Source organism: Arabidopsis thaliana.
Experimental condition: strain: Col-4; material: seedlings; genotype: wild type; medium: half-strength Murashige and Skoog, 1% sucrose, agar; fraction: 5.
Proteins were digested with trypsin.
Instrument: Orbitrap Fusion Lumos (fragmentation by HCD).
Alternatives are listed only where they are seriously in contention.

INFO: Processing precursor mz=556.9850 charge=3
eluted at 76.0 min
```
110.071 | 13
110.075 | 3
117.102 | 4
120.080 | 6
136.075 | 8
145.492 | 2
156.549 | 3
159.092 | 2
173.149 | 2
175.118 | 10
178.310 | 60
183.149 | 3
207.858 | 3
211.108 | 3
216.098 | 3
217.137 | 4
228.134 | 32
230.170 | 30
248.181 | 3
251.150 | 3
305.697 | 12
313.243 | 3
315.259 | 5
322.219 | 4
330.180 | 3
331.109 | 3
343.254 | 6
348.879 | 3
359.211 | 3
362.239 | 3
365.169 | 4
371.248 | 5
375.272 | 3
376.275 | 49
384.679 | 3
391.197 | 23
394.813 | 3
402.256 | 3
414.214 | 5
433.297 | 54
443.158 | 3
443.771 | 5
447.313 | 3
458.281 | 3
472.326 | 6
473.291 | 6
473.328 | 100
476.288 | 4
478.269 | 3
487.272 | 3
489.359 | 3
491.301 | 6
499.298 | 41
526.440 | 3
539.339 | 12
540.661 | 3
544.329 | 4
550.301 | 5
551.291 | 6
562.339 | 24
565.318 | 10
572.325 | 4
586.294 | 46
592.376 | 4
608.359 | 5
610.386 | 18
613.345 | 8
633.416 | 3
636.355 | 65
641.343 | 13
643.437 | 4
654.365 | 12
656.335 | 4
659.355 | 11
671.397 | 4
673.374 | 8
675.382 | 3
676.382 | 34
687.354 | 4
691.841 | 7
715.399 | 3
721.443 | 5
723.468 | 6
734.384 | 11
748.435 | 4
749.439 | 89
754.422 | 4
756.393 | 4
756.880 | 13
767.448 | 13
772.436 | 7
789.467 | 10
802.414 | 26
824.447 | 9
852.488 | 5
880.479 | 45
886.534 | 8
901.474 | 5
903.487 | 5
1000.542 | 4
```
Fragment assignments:
376.28,y1 +K(tmt)
433.30,y2 +G
562.34,y3 +E
676.38,y4 +N
789.47,y5 +L
402.26,b2 +(tmt)-AT
565.32,b3 +Y
636.36,b4 +A
749.44,b5 +L
880.48,b6 +M
544.33,y3-H2O
659.36,y4-NH3
330.18,y4-NH3^2
772.44,y5-NH3
903.49,y6-NH3
608.36,a4
721.44,a5
852.49,a6
136.08,imm(Y)
230.17,cleaved tag
What it could be:
1. (tmt)-ATYALMLNEGK(tmt) [almost certain, 99%]
Mods: a TMT 6/10/11-plex tag on the N-terminus and a TMT 6/10/11-plex tag on K11
Theoretical neutral mass: 1667.9322 Da
Precursor mass error: +0.6 ppm
Intensity explained: 40%
Backbone bonds with an ion: 9 of 10
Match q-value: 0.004
Measured neutral mass: 1667.933 Da
Residues the ladder does not order: A1-T2
Likely interfering peptide: (tmt)-SLGADEVLDYK(tmt) (3+), giving y2 539.34, y3 654.37, b5 673.37, y4 767.45, b6 802.41